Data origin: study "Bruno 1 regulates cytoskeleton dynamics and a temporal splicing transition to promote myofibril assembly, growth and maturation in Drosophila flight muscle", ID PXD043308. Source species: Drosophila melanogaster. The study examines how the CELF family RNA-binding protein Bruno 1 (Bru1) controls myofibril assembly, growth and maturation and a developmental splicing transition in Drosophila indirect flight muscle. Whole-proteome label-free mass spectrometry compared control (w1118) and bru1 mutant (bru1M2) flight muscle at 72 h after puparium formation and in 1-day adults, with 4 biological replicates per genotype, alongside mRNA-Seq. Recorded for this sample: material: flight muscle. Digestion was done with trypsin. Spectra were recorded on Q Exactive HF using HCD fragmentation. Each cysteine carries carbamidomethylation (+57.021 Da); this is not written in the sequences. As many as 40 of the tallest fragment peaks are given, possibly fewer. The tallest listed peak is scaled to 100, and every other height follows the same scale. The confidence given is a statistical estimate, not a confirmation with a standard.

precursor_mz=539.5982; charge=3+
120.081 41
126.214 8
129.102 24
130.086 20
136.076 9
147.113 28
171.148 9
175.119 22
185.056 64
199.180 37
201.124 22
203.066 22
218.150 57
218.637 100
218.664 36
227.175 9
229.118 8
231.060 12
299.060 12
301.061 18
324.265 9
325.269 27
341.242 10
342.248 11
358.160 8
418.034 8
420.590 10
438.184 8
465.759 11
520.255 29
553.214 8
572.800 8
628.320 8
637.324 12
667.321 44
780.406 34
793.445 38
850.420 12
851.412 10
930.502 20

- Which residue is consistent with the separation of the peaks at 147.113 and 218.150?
  The gap is 71.037, which matches alanine (A), residue mass 71.037.

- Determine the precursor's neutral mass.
  Neutral mass = 3 × (m/z − 1.00728) = 1615.773 Da.

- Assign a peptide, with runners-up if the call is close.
  DDIEDVHSLFLDAK, 99%

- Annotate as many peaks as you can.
  120.081 immonium F
129.102 y1-H2O
130.086 y1-NH3
147.113 y1
201.124 y2-NH3
203.066 a2
218.150 y2
231.060 b2
358.160 int DIE
465.759 y8²⁺
572.800 y10²⁺
628.320 y11-H2O²⁺
637.324 y11²⁺
793.445 y7
930.502 y8

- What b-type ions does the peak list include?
  b2.

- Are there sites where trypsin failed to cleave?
  No missed cleavages.

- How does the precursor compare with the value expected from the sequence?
  Using the theoretical m/z of 539.5983, one obtains an error of -0.1 ppm.